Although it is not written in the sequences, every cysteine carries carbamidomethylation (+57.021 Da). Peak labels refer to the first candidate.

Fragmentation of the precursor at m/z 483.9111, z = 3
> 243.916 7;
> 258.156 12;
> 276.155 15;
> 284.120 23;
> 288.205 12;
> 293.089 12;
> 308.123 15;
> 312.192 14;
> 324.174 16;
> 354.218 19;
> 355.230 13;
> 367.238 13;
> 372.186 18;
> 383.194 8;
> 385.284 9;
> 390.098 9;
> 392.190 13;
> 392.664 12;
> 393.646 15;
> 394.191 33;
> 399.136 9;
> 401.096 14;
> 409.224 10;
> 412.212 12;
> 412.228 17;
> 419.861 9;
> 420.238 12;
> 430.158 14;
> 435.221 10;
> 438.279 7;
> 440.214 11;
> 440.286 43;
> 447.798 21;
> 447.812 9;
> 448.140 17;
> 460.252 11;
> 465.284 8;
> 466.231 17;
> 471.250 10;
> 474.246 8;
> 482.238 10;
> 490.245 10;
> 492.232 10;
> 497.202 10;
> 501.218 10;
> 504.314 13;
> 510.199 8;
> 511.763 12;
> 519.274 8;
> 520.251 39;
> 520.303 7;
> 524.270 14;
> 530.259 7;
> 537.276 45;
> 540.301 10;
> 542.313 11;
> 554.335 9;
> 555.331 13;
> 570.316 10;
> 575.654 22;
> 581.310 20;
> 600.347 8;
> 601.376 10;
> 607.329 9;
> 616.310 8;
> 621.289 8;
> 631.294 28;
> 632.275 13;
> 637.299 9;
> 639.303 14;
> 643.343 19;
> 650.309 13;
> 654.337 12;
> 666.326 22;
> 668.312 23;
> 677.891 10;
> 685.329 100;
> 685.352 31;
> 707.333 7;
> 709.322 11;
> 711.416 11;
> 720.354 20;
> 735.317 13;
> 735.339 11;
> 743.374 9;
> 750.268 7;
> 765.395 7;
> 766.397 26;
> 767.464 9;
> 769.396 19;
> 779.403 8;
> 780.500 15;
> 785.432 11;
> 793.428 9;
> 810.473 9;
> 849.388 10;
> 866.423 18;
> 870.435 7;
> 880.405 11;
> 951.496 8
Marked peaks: 409.224 = y3 +FSR, 537.276 = y4 +Q, 666.326 = y5 +E, 765.395 = y6 +V, 383.194 = y6 2+, 880.405 = y7 +D, 570.316 = b5, 685.329 = b6 +D, 392.190 = y3-NH3, 519.274 = y4-H2O, 520.251 = y4-NH3, 482.238 = b4-NH3, 668.312 = b6-NH3, 766.397 = b7-H2O, 542.313 = a5
Proposed sequence: CLKPADVEQFSR (strong)
Chemical formula: C62H100N18O20S
Precursor mass error: +2.3 ppm
Bond coverage: 5 of 11
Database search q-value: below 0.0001
From protein: DUF3617 domain-containing protein (CCNA_00698, A0A0H3C5D3)
Observed mass: 1448.711 Da
Residues the ladder does not order: C1-A5, F10-R12

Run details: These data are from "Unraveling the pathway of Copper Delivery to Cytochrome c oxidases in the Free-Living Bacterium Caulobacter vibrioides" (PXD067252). The sample originates from Caulobacter vibrioides NA1000. Conditions of this sample: strain: NA1000; material: whole cells. The digest was prepared with trypsin. Instrument of acquisition: timsTOF Pro.